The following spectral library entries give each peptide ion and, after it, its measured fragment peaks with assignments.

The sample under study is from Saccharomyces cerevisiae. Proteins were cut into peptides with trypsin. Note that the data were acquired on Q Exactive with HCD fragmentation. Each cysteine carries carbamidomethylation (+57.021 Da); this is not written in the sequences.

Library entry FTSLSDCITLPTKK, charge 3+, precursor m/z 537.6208
120.081,1.00 [imm F]; 125.060,0.08; 129.102,0.29 [y1-H2O+]; 130.086,0.08 [y1-NH3+]; 133.043,0.07 [imm C(cam)]; 136.070,0.02;
136.076,0.83; 143.070,0.04; 143.118,0.02; 147.113,0.10 [y1+]; 155.081,0.06; 155.118,0.03;
157.097,0.02; 159.091,0.09; 165.091,0.04; 167.081,0.02; 171.092,0.02; 173.092,0.10;
173.129,0.44; 175.119,0.22; 176.107,0.67; 176.115,0.02; 183.076,0.04; 183.113,0.02;
185.092,0.16; 186.091,0.07; 187.071,0.04; 187.144,0.22; 189.087,0.06; 195.076,0.02;
199.108,0.08; 201.087,0.05; 201.123,0.20; 203.066,0.02; 203.118,0.02; 207.113,0.03;
213.087,0.28; 215.139,0.06; 221.128,0.50 [a2+]; 230.150,0.08; 231.113,0.11 [b2-H2O+]; 240.134,0.05;
243.123,0.06; 246.127,0.07; 249.123,0.22 [b2+]; 258.108,0.06; 272.088,0.04; 274.121,0.02;
275.207,0.12 [y2+]; 276.065,0.02; 278.160,0.02; 284.160,0.04; 288.203,0.32; 299.061,0.06;
299.139,0.09; 318.144,0.12 [b3-H2O+]; 319.176,0.04; 327.134,0.02; 327.202,0.27 [internal-PTK]; 333.188,0.06;
348.155,0.04; 357.249,0.05; 363.098,0.09 [internal-SDC]; 371.192,0.02; 376.150,0.07; 376.256,0.05 [y3+];
385.172,0.08; 455.298,0.10 [y4-H2O+]; 457.254,0.02; 462.231,0.02; 473.308,0.89 [y4+]; 474.282,0.55;
480.781,0.05 [y8++]; 486.284,0.02; 509.204,0.02; 568.382,0.02 [y5-H2O+]; 577.230,0.02; 581.810,0.10 [y10++];
586.392,0.18 [y5+]; 586.865,0.02; 590.289,0.04; 633.293,0.02 [b6-H2O+]; 637.346,0.62; 668.331,0.02;
681.869,0.09 [y12++]; 687.440,0.45 [y6+]; 703.373,0.06; 759.333,0.02; 787.374,0.02; 793.318,0.02 [b7-H2O+];
800.410,0.27; 800.522,0.11 [y7+]; 816.455,0.04; 850.577,0.04; 872.443,0.02; 883.448,0.02;
960.555,0.10 [y8+]; 1075.583,0.10 [y9+]; 1162.615,0.16 [y10+]; 1163.617,0.17 [y10+ M+1]
Assignment confidence: almost certain, 99%

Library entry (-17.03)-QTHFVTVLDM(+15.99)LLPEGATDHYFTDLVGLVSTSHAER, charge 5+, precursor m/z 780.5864
120.081,0.14 [imm F]; 136.075,0.13 [imm Y]; 171.112,0.04 [internal-GL]; 175.119,0.12 [y1+]; 182.045,0.05; 199.107,0.13 [internal-PE-CO];
201.123,0.04 [internal-VT]; 215.021,0.04; 227.102,0.16 [internal-PE]; 229.118,0.19 [internal-LD]; 233.131,0.04; 263.069,0.47 [internal-DM(+15.99)];
270.180,0.04 [internal-LVG]; 284.123,0.05 [internal-PEG]; 328.186,0.05 [internal-VLD]; 350.145,0.19 [b3+]; 375.198,0.10 [y3+]; 376.153,0.37 [internal-LDM(+15.99)];
394.188,0.04 [y7++]; 394.690,0.05; 411.651,0.10; 436.180,0.05; 443.722,0.12 [y8++]; 455.243,0.06 [b8++];
469.219,0.06 [a4+]; 497.211,0.25 [b4+]; 500.766,0.05; 512.257,0.15 [y4+]; 528.775,0.11 [y10++]; 539.171,0.04;
560.199,0.05; 571.233,0.06 [internal-PEGATD]; 579.312,0.04; 586.274,0.21 [b10++]; 587.816,0.04; 588.318,0.06;
596.281,0.42 [b5+]; 599.288,0.25 [y5+]; 617.753,0.59; 620.320,0.04; 626.302,0.17; 626.552,0.04;
660.299,0.12; 665.293,0.05; 665.792,0.05; 674.297,0.29; 679.318,0.52 [b6-H2O+]; 696.300,0.04;
697.326,0.21 [b6+]; 700.335,0.30 [y6+]; 700.825,0.04; 702.805,0.06; 704.425,0.05; 708.294,0.04;
723.832,0.04; 730.858,0.04; 743.336,0.04; 752.341,0.18; 759.364,0.12 [y21+++]; 759.757,0.04;
768.004,0.04; 774.780,0.04; 777.128,0.04; 778.387,0.42 [b7-H2O+]; 787.368,1.00 [y7+]; 796.400,0.32 [b7+];
808.882,0.04; 822.295,0.06; 828.732,0.05; 834.734,0.42 [y23+++]; 871.357,0.04; 872.767,0.04;
873.008,0.05; 886.436,0.71 [y8+]; 909.481,0.27 [b8+]; 925.509,0.04; 935.717,0.05; 966.980,0.04;
999.522,0.18 [y9+]; 1008.407,0.05; 1018.423,0.05; 1024.508,0.55 [b9+]; 1036.831,0.04; 1056.544,0.92 [y10+];
1155.613,0.11 [y11+]; 1156.613,0.12 [y11+ M+1]; 1171.544,0.62 [b10+]; 1234.503,0.13; 1235.508,0.16; 1251.600,0.06 [y23++];
1284.625,0.33 [b11+]; 1347.585,0.14; 1446.646,0.05; 1503.672,0.11; 1616.757,0.06; 1633.840,0.04;
2267.122,0.04; 2457.968,0.04; 2780.389,0.04; 3406.596,0.04
Assignment confidence: almost certain, 99%

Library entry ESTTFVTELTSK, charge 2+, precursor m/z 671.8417
120.080,0.41 [imm F]; 123.080,0.05; 125.070,0.05; 126.054,0.11; 129.065,0.05; 129.101,0.47 [y1-H2O+];
130.085,0.05 [y1-NH3+]; 135.478,0.04; 136.075,0.33; 147.112,0.14 [y1+]; 167.080,0.05; 171.075,0.11;
173.127,0.06; 175.106,0.06; 175.118,0.39; 181.059,0.15; 183.075,0.13; 185.091,0.29;
185.163,0.05; 193.000,0.06; 199.070,0.13 [b2-H2O+]; 200.101,0.25; 201.122,0.11; 215.137,0.08;
217.080,0.09 [b2+]; 219.148,0.06; 221.127,0.12; 226.117,0.14; 229.035,0.08; 229.117,0.07;
231.096,0.12; 231.888,0.06; 234.143,0.30 [y2+]; 244.164,0.07; 246.333,0.06; 249.120,0.06;
251.165,0.41; 252.132,0.05; 253.511,0.07; 254.111,0.07; 262.908,0.06; 264.096,0.08;
270.143,0.09; 280.128,0.07; 282.106,0.06; 298.137,0.07; 300.117,0.10 [b3-H2O+]; 329.143,0.28;
332.157,0.12; 335.190,0.41 [y3+]; 337.147,0.07; 344.179,0.09 [internal-TEL]; 347.132,0.06; 351.684,0.07;
353.180,0.08; 357.138,0.08; 365.143,0.45; 365.220,0.48; 383.153,0.70; 401.164,0.28 [b4-H2O+];
419.714,0.06; 448.274,0.09 [y4+]; 458.252,0.12; 459.253,0.41; 489.239,0.11; 496.347,0.07;
498.214,0.08; 501.321,0.26; 530.219,0.25; 577.315,0.31 [y5+]; 582.293,0.07; 599.323,0.08;
613.244,0.08; 645.323,0.07; 662.334,0.08; 662.829,0.08 [parent-H2O++]; 678.362,1.00 [y6+]; 683.247,0.08;
759.415,0.10 [y7-H2O+]; 777.431,0.74 [y7+]; 790.402,0.30; 924.494,0.76 [y8+]; 1016.564,0.09; 1025.548,0.36 [y9+];
1346.618,0.09
Assignment confidence: almost certain, 99%

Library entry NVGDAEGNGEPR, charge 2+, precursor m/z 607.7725
124.306,0.01; 126.503,0.01; 127.086,0.10; 129.012,0.01; 129.102,0.04; 130.086,0.01;
131.969,0.01; 136.662,0.01; 141.102,0.12; 143.081,0.01; 145.267,0.01; 146.277,0.01;
147.112,0.02; 147.511,0.01; 155.044,0.01; 155.606,0.01; 169.097,0.18; 170.044,0.01;
174.727,0.02; 175.119,0.11 [y1+]; 182.894,0.01; 186.086,0.01; 186.123,0.93 [a2+]; 187.107,0.02;
197.091,0.02 [b2-NH3+]; 201.086,0.02 [internal-AE]; 205.177,0.02; 205.249,0.02; 214.118,0.29 [b2+]; 225.042,0.02;
225.098,0.02; 239.095,0.04; 255.145,0.04 [y2-NH3+]; 271.138,0.02 [b3+]; 272.123,0.03 [internal-VGD]; 272.171,0.47 [y2+];
275.455,0.02; 280.384,0.02; 317.000,0.02; 358.135,0.02 [internal-EGNG]; 369.141,0.03 [b4-NH3+]; 439.217,0.02;
441.349,0.02; 458.235,0.08 [y4+]; 468.723,0.02; 472.251,0.03; 491.010,0.02; 505.724,0.02;
515.476,0.03; 547.901,0.04; 565.911,0.17; 572.278,0.03 [y5+]; 629.299,0.35 [y6+]; 731.929,0.02;
752.756,0.02; 758.343,0.15 [y7+]; 773.366,0.03; 783.619,0.02; 826.035,0.02; 829.376,0.31 [y8+];
837.361,0.03; 850.746,0.02; 878.849,0.02; 882.932,0.02; 894.341,0.04; 922.115,0.02;
922.230,0.02; 944.406,0.10 [y9+]; 963.144,0.02; 983.417,0.02 [y10-H2O+]; 984.410,0.03; 988.145,0.02;
1001.427,1.00 [y10+]; 1001.510,0.02; 1041.358,0.03; 1110.483,0.08; 1256.442,0.03
Assignment confidence: almost certain, 99%

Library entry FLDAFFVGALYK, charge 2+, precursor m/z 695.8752
120.076,0.01; 120.080,1.00 [imm F]; 120.087,0.01; 123.080,0.01; 129.102,0.05 [y1-H2O+]; 130.086,0.02 [y1-NH3+];
136.075,0.08 [imm Y]; 147.112,0.05 [y1+]; 159.076,0.01 [internal-DA-CO]; 175.118,0.01; 183.112,0.01; 187.070,0.03 [internal-DA];
201.122,0.03 [internal-LD-CO]; 215.020,0.03; 219.112,0.03 [internal-AF]; 228.133,0.04 [internal-VGA]; 229.117,0.05 [internal-LD]; 233.164,0.78 [a2+];
242.148,0.07 [internal-GAL]; 247.143,0.01 [internal-FV]; 249.159,0.01; 255.169,0.01; 261.158,0.20 [b2+]; 267.148,0.03 [internal-FF-CO];
292.164,0.03 [y2-H2O+]; 295.142,0.05 [internal-FF]; 300.154,0.04 [internal-LDA]; 310.175,0.16 [y2+]; 330.180,0.01; 334.138,0.16 [internal-DAF];
335.210,0.02; 346.174,0.01; 347.206,0.01; 363.206,0.01; 366.180,0.04 [internal-AFF]; 375.201,0.03 [internal-FVGA];
376.185,0.30 [b3+]; 402.200,0.01; 405.211,0.03 [internal-GALY]; 419.227,0.04 [a4+]; 423.258,0.10 [y3+]; 447.222,0.03 [b4+];
453.210,0.02; 460.289,0.01; 465.247,0.01 [internal-AFFV]; 477.249,0.01; 478.230,0.02; 481.205,0.06 [internal-DAFF];
488.283,0.03; 494.296,0.06 [y4+]; 521.272,0.01; 522.268,0.01; 549.269,0.02; 551.316,0.24 [y5+];
552.280,0.02; 566.298,0.01; 580.272,0.02; 593.309,0.01; 609.261,0.02; 619.288,0.01;
623.348,0.01; 635.351,0.01; 637.296,0.03; 650.383,0.16 [y6+]; 661.499,0.02; 679.509,0.14;
690.321,0.03; 708.330,0.06; 722.664,0.01; 797.451,0.19 [y7+]; 803.409,0.01; 821.414,0.04;
822.597,0.01; 944.520,0.17 [y8+]; 983.476,0.01; 1015.559,0.12 [y9+]; 1130.582,0.28 [y10+]; 1243.666,0.03 [y11+]
Assignment confidence: almost certain, 99%

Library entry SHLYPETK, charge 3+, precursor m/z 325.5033
129.102,0.20 [y1-H2O+]; 130.086,0.14 [y1-NH3+]; 136.075,0.63 [imm Y]; 140.070,0.03; 147.112,0.16 [y1+]; 152.082,0.02;
166.061,0.03; 167.081,0.01; 167.092,0.02; 175.119,0.02; 179.092,0.03; 185.091,0.02;
187.107,0.01; 195.087,0.04; 197.103,0.05 [a2+]; 199.107,0.09 [internal-PE-CO]; 207.087,0.04 [b2-H2O+]; 208.071,0.09;
212.138,0.02; 213.086,0.03; 213.123,0.02; 225.089,0.01; 225.097,1.00 [b2+]; 227.102,0.12 [internal-PE];
228.625,0.04 [y4-H2O++]; 230.149,0.09 [y2-H2O+]; 237.128,0.17; 237.630,0.19 [y4++]; 244.164,0.03; 248.160,0.28 [y2+];
251.150,0.02 [internal-HL]; 264.134,0.01; 274.165,0.04; 279.144,0.03; 283.900,0.02; 284.123,0.01;
284.904,0.02; 290.161,0.02; 292.175,0.02; 301.911,0.01; 302.160,0.02; 310.139,0.02 [internal-PET-H2O];
315.144,0.01; 320.170,0.14 [b3-H2O+]; 328.149,0.07 [internal-PET]; 338.181,0.92 [b3+]; 341.180,0.06; 343.139,0.10;
346.159,0.03; 359.191,0.34 [y3-H2O+]; 377.202,0.07 [y3+]; 410.238,0.01; 438.234,0.11; 442.206,0.07;
456.246,0.02 [y4-H2O+]; 473.248,0.06 [a4+]; 474.254,0.14 [y4+]; 501.244,0.11 [b4+]
Assignment confidence: almost certain, 99%